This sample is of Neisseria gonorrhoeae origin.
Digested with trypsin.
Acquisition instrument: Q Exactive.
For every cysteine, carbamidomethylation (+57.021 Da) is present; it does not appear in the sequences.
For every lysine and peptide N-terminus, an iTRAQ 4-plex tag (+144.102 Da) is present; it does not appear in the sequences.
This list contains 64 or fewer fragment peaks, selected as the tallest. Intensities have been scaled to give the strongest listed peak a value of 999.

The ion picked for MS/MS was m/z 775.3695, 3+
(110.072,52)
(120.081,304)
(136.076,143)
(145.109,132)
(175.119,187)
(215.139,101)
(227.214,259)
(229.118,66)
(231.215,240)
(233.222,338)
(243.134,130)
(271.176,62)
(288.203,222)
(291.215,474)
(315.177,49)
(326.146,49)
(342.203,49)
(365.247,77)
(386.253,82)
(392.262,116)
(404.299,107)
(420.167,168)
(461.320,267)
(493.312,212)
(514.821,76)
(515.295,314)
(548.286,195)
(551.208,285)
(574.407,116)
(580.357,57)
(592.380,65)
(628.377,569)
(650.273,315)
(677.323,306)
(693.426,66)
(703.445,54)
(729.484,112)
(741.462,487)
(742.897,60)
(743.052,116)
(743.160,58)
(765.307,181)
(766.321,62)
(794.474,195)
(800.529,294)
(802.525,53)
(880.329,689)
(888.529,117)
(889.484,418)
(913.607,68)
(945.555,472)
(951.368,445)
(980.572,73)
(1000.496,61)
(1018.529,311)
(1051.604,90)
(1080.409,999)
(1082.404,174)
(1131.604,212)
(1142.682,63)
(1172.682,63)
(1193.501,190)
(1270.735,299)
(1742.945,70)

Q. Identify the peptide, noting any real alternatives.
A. CDMVDDAELLELVEMEIR
Reliability: high

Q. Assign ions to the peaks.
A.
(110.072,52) ?
(120.081,304) ?
(136.076,143) ?
(145.109,132) intact tag
(175.119,187) y1
(215.139,101) internal EL-CO
(227.214,259) ?
(229.118,66) internal VE
(231.215,240) ?
(233.222,338) ?
(243.134,130) internal EL
(271.176,62) y2-NH3
(288.203,222) y2
(291.215,474) ?
(315.177,49) ?
(326.146,49) ?
(342.203,49) internal ELV
(365.247,77) ?
(386.253,82) ?
(392.262,116) ?
(404.299,107) ?
(420.167,168) b2
(461.320,267) ?
(493.312,212) ?
(514.821,76) ?
(515.295,314) ?
(548.286,195) y4
(551.208,285) b3
(574.407,116) ?
(580.357,57) ?
(592.380,65) ?
(628.377,569) ?
(650.273,315) b4
(677.323,306) y5
(693.426,66) ?
(703.445,54) ?
(729.484,112) ?
(741.462,487) ?
(742.897,60) ?
(743.052,116) ?
(743.160,58) ?
(765.307,181) b5
(766.321,62) ?
(794.474,195) ?
(800.529,294) ?
(802.525,53) ?
(880.329,689) b6
(888.529,117) ?
(889.484,418) y7
(913.607,68) ?
(945.555,472) ?
(951.368,445) b7
(980.572,73) ?
(1000.496,61) ?
(1018.529,311) y8
(1051.604,90) ?
(1080.409,999) b8
(1082.404,174) ?
(1131.604,212) y9
(1142.682,63) ?
(1172.682,63) ?
(1193.501,190) b9
(1270.735,299) ?
(1742.945,70) ?
Likely co-fragmented peptide: AAVELLFGVQVASVTTVTTK, 3+, precursor 774.79. Ions: y1 291.215 | b3 386.253 | y2 392.262 | y3 493.312 | b4 515.295 | y4 592.380 | b5 628.377 | y5 693.426 | b6 741.462 | y6 794.474 | b7 888.529 | b8 945.555 | y8 980.572 | b10 1172.682